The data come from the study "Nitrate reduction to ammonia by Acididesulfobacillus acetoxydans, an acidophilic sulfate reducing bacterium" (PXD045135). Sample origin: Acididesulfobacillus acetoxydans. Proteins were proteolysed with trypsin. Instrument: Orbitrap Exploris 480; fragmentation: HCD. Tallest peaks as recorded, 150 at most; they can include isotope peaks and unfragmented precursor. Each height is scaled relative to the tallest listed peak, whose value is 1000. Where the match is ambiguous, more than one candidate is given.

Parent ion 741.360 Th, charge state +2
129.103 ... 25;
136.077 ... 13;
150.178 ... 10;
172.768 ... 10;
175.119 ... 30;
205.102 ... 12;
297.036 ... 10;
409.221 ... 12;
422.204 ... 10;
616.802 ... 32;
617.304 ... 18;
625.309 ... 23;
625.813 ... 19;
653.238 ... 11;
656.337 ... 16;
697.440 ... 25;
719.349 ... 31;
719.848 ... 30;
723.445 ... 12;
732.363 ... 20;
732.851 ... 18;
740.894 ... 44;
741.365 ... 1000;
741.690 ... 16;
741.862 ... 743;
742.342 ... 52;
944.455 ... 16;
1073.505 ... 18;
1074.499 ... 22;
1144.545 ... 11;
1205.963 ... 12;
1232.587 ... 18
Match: TMPRESIEEAYR (confidence 0.90)
Calculated mass: 1480.6980 Da
Matched intensity: 11%
Bonds covered: 5 of 11
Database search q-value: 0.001
Protein match: Pyridoxal phosphate homeostasis protein (DEACI_0174, A0A8S0VYB7)
Species: Acididesulfobacillus acetoxydans
Fragment assignments:
Imm-Y 136.077
y1 175.119
a2 205.102
y3 409.221
y10-NH3^2 616.802
y10-NH3^2 iso1 617.304
y10^2 625.309
y10^2 iso1 625.813
prec-H2O^2 732.363
prec-NH3^2 732.851
b8 944.455
b9 1073.505
b10 1144.545
y10-NH3 1232.587